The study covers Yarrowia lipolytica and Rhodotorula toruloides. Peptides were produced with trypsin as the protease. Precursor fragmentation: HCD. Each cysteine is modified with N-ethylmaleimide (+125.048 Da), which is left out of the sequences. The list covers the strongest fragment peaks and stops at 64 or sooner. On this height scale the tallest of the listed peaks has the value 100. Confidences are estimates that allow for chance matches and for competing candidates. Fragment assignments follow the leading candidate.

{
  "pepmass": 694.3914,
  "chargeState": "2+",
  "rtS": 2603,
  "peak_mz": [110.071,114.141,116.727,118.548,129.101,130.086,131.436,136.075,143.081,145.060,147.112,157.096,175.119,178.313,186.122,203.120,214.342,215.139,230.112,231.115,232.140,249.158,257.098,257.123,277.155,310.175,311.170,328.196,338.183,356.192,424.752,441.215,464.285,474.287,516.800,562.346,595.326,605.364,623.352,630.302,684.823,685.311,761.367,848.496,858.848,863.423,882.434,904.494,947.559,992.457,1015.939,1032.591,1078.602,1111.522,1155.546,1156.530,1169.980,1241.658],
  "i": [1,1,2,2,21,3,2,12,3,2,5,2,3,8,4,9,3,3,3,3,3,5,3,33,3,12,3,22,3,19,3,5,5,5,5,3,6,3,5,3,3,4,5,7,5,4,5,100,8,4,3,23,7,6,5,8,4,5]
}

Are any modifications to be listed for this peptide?
Nope.

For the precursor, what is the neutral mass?
Using (m/z − 1.00728) × 2, the mass is 1386.768 Da.

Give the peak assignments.
y1 (147.112), y2 (310.175), y3 (441.215), y8 (904.494), y9 (1032.591), y9^2+ (516.800), y11^2+ (623.352), b2 (143.081), b3 (257.123), b4 (356.192), b9 (848.496), b9^2+ (424.752), b10 (947.559), b10^2+ (474.287), b11 (1078.602), b12 (1241.658), y1-H2O (129.101), y1-NH3 (130.086), b4-H2O (338.183), a4 (328.196), int(VM-CO) (203.120), int(VM) (231.115), int(PPAVV) (464.285), int(PPAVVM) (595.326), immonium Y (136.075)

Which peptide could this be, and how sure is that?
AANVKPPAVVMYK (99%)